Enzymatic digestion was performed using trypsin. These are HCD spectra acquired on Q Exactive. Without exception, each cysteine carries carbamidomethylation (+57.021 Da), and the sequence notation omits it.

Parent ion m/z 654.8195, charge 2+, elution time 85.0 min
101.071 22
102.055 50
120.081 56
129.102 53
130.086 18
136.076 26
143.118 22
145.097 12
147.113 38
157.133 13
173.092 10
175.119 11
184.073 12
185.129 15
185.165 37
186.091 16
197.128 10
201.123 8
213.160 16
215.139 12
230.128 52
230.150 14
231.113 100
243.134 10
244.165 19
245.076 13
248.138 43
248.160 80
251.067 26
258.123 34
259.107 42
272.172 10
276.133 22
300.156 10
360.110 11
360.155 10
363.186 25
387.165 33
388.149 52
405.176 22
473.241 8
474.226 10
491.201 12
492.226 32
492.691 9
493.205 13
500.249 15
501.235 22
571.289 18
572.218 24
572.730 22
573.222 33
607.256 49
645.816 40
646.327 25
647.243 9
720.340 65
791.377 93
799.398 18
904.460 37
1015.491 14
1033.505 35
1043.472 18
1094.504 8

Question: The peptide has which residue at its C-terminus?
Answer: Lysine, symbol K.

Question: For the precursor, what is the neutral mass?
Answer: The neutral mass is 1307.624 Da, from (m/z − 1.00728) × 2.

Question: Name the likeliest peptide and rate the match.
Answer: QFELALDEDTK (99%)

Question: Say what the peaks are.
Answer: 101.071 -> a1; 102.055 -> immonium E; 120.081 -> immonium F; 129.102 -> y1-H2O; 130.086 -> y1-NH3; 147.113 -> y1; 157.133 -> internal LA-CO; 185.129 -> internal LA; 215.139 -> internal EL-CO; 230.150 -> y2-H2O; 243.134 -> internal EL; 245.076 -> internal DE; 248.138 -> a2; 248.160 -> y2; 258.123 -> b2-H2O; 259.107 -> b2-NH3; 276.133 -> b2; 300.156 -> internal ALD; 363.186 -> y3; 387.165 -> b3-H2O; 388.149 -> b3-NH3; 405.176 -> b3; 492.226 -> y4; 500.249 -> b4-H2O; 501.235 -> b4-NH3; 571.289 -> b5-H2O; 607.256 -> y5; 645.816 -> parent-H2O++; 720.340 -> y6; 791.377 -> y7; 799.398 -> b7-H2O; 904.460 -> y8; 1015.491 -> y9-H2O; 1033.505 -> y9; 1043.472 -> b9-H2O

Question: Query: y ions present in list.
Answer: y1, y2, y3, y4, y5, y6, y7, y8 and y9.

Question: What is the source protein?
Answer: Ubiquitin receptor RAD23 (D9Q98_002344, A0A9D4Z0N1), residues 14 to 24.

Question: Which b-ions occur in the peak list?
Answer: b2 and b3.

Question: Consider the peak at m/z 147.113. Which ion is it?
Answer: The ion observed at m/z 147.113 is y1. It represents the last residue (K), charge 1+.